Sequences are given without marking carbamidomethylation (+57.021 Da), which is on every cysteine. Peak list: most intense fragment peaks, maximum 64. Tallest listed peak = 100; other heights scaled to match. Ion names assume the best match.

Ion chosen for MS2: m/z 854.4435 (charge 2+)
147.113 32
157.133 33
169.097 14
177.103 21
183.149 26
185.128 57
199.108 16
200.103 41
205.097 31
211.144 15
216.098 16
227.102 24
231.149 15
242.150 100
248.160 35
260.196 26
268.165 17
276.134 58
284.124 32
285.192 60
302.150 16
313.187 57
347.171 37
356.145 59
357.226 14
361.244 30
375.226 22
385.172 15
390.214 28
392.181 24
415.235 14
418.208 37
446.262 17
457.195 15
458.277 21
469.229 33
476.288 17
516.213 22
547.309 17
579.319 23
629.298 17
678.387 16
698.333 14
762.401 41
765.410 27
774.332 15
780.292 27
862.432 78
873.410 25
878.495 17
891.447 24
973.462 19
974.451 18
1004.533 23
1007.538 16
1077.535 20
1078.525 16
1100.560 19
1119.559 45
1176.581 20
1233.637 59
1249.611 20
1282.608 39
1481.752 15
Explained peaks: 242.150 -> b3, 285.192 -> a4, 313.187 -> b4, 185.128 -> b2, 1119.559 -> y10, 200.103 -> int. AGA, 762.401 -> y7, 1282.608 -> y11, 157.133 -> a2, 147.113 -> y1, 260.196 -> y2, 891.447 -> y8, 392.181 -> int. LYD, 1004.533 -> y9, 375.226 -> y3, 547.309 -> y5, 446.262 -> y4
Rank 1: IAGALYDLETNTADLK [99%]
Modifications: none
Elemental formula: C75H122N18O27
Calculated monoisotopic mass: 1706.8727 Da
Bonds covered: 13 of 15
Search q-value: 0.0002
Source protein: 40S ribosomal protein S7 (MMYC01_201837, A0A175WDV5)
Residues: 26-41
Protein's organism: Madurella mycetomatis
Termini: one end was not made by the enzyme

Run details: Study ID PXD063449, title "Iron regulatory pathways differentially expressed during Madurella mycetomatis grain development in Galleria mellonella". Derived from Madurella mycetomatis. Experimental condition: strain: MM55; material: mycelia; treatment: iron limitation; time: 7 days; medium: iron-deplete yeast nitrogen base with glucose and glutamine, pH 6.5; extract: SDS lysate, FASP tryptic digest. Digestion: trypsin. MS/MS on Q Exactive, fragmentation by HCD.